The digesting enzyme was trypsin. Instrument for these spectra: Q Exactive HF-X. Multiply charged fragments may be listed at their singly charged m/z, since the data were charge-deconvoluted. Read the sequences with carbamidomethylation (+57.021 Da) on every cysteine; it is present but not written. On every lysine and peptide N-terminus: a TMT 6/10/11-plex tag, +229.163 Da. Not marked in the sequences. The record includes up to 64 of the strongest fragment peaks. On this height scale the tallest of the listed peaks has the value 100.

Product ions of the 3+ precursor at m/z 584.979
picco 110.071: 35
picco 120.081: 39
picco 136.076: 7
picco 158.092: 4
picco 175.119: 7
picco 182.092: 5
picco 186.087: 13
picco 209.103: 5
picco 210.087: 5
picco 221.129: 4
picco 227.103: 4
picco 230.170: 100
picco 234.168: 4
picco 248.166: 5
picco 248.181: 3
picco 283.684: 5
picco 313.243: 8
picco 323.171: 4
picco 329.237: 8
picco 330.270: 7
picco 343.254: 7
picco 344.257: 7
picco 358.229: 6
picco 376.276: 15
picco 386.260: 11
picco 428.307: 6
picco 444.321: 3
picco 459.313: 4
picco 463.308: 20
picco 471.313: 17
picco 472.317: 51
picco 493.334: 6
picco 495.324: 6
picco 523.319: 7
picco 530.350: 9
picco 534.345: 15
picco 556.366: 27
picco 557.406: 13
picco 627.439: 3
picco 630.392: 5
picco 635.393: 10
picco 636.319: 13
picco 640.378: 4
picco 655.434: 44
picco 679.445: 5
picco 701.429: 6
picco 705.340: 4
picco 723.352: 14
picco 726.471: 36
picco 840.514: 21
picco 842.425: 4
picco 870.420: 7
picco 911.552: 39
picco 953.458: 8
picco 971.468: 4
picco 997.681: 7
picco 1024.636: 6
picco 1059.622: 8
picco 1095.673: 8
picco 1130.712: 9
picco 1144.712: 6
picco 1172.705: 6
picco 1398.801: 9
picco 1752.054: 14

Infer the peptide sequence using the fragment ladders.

For precursor m/z 584.979 and charge 3+: neutral mass 1751.915 Da.

Start at 19.018 (water plus a proton) and follow the y series from the C-terminus:
y1 376.276: +357.258 = K(+229.16)
y2 463.308: +87.032 = S
y3 534.345: +71.037 = A
y4 635.393: +101.048 = T
Step from the last y ion to MH+: 1117.53 = an open gap

The b ladder begins at 1.007 (a proton) and is read from the N-terminus:
b1 358.229: +357.222 = Q with the terminal +229.16
b3 636.319: +278.090 = a gap (could be D + Y, or F + M, or M + M(+15.99), in either order)
b4 723.352: +87.033 = S
b5 870.420: +147.068 = F
b6 971.468: +101.048 = T

From b 971.468, y 635.393 and the neutral mass: 147.07 = F

Combined: Q[gap 278.090]SFTFTASK. These steps give only the mass of each gap.

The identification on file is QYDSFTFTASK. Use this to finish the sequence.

YD accounts for the 278.090 gap (calc. 278.090).
The peptide's calculated mass is 1751.914 Da.

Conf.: very high, 99%
Peaks accounted for: 120.081 [immonium F], 136.076 [immonium Y], 230.170 [whole tag], 358.229 [b1], 376.276 [y1], 463.308 [y2], 534.345 [y3], 635.393 [y4], 636.319 [b3], 705.340 [b4-H2O], 723.352 [b4], 842.425 [a5], 870.420 [b5], 953.458 [b6-H2O], 971.468 [b6]